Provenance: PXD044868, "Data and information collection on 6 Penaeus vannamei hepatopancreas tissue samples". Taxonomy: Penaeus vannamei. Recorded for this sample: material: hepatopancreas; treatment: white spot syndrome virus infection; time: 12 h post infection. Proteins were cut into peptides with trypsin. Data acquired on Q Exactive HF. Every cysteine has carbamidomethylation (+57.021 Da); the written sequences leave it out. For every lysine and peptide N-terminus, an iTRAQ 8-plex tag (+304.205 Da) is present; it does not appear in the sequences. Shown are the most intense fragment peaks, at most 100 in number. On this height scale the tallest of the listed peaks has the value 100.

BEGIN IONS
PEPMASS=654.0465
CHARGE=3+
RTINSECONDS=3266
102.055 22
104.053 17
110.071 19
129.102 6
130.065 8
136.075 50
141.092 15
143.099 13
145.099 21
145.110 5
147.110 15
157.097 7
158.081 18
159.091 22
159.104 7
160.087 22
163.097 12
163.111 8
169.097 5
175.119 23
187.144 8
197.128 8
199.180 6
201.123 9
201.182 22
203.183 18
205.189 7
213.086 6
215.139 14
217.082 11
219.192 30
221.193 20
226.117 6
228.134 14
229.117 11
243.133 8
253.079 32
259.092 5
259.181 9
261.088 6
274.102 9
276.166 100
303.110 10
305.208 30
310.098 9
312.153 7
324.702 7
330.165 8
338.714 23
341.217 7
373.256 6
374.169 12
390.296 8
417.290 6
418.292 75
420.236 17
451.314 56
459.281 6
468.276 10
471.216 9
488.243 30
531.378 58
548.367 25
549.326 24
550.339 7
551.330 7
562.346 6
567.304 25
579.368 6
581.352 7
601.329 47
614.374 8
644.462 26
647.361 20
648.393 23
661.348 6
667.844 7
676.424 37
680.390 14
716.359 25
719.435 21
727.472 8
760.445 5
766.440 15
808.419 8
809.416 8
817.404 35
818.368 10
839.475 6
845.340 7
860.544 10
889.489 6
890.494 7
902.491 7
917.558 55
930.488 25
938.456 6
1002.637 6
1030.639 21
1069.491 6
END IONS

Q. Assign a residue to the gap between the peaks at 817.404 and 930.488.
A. Difference 113.084, in line with leucine or isoleucine (L/I) (residue mass 113.084).

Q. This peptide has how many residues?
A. The peptide is 15 residues long.

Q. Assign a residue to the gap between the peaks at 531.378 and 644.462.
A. Between the peaks lies a gap of 113.084, matching leucine or isoleucine (L/I), for which the residue mass is 113.084.

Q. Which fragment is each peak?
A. [(175.119, "y1"), (276.166, "y2"), (488.243, "y4"), (601.329, "y5"), (716.359, "y6"), (817.404, "y7"), (930.488, "y8"), (418.292, "b1"), (531.378, "b2"), (644.462, "b3"), (860.544, "b5"), (917.558, "b6"), (1030.639, "b7"), (374.169, "y3-NH3"), (471.216, "y4-NH3"), (390.296, "a1"), (274.102, "internal TDG"), (312.153, "internal ITD-H2O"), (330.165, "internal ITD")]

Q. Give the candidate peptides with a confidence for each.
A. LIITDGIITDLPDTR (near certain)